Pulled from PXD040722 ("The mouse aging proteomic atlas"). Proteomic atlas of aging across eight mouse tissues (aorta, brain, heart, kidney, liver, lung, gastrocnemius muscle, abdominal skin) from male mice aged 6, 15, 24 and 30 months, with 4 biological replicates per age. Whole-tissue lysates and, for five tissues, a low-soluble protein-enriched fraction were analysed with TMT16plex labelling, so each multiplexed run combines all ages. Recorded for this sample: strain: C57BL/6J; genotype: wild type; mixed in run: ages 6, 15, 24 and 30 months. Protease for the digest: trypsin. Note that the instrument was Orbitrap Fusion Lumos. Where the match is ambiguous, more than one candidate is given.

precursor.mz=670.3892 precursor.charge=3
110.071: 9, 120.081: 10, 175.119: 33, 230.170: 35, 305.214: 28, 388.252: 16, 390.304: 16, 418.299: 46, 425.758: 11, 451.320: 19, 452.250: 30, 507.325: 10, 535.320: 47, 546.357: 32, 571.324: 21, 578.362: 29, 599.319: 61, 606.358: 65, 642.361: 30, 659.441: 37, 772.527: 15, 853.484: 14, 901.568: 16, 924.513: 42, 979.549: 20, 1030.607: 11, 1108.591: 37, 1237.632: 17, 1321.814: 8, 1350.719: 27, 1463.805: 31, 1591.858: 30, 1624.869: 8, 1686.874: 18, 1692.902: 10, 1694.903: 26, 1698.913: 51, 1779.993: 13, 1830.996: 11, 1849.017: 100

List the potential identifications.
[+304.2071]-LQLLEEENK[+304.2071]ER - near certain, 99%

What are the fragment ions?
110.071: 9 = ?, 120.081: 10 = ?, 175.119: 33 = y1, 230.170: 35 = ?, 305.214: 28 = tag ion, 388.252: 16 = ?, 390.304: 16 = a1, 418.299: 46 = b1, 425.758: 11 = y4 2+, 451.320: 19 = ?, 452.250: 30 = ?, 507.325: 10 = ?, 535.320: 47 = ?, 546.357: 32 = b2, 571.324: 21 = ?, 578.362: 29 = ?, 599.319: 61 = ?, 606.358: 65 = ?, 642.361: 30 = ?, 659.441: 37 = b3, 772.527: 15 = b4, 853.484: 14 = ?, 901.568: 16 = b5, 924.513: 42 = ?, 979.549: 20 = y5, 1030.607: 11 = b6, 1108.591: 37 = y6, 1237.632: 17 = y7, 1321.814: 8 = ?, 1350.719: 27 = y8, 1463.805: 31 = y9, 1591.858: 30 = y10, 1624.869: 8 = ?, 1686.874: 18 = ?, 1692.902: 10 = ?, 1694.903: 26 = ?, 1698.913: 51 = ?, 1779.993: 13 = ?, 1830.996: 11 = ?, 1849.017: 100 = ?

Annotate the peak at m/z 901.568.
m/z 901.568 is b5: the first 5 residues (LQLLE), charge 1+.

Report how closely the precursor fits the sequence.
The error is +0.4 ppm relative to the theoretical m/z of 670.3889.

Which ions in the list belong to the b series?
b1, b2, b3, b4, b5 and b6.